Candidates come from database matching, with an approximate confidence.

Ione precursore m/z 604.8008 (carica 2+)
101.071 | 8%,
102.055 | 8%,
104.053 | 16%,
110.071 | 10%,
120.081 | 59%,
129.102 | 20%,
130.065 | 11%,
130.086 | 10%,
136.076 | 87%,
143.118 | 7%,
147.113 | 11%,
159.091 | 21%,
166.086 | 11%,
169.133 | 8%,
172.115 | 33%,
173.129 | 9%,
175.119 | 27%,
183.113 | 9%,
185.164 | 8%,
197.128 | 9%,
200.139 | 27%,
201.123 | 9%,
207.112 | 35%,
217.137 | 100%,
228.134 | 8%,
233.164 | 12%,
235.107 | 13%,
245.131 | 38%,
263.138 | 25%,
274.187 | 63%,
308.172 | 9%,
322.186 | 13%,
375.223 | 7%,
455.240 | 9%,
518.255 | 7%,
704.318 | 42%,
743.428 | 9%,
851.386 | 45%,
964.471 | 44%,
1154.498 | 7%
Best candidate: MILFGEEDVR
Match confidence: 0.99
Mods: none
Monoisotopic mass: 1207.5907 Da
Error: -3.0 ppm
Matched intensity: 50%
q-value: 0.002
Specificity: one end was not made by the enzyme
Order not fixed by the main ion series: M1-I2, G5-E6, E7-D8
Fragment matches: 102.055 -> imm(E); 104.053 -> imm(M); 120.081 -> imm(F); 175.119 -> y1; 217.137 -> a2; 245.131 -> b2; 274.187 -> y2; 518.255 -> y4; 704.318 -> y6; 851.386 -> y7; 964.471 -> y8

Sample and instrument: The sample comes from Homo sapiens. The peptides result from digestion with trypsin. Measured on Q Exactive HF (HCD).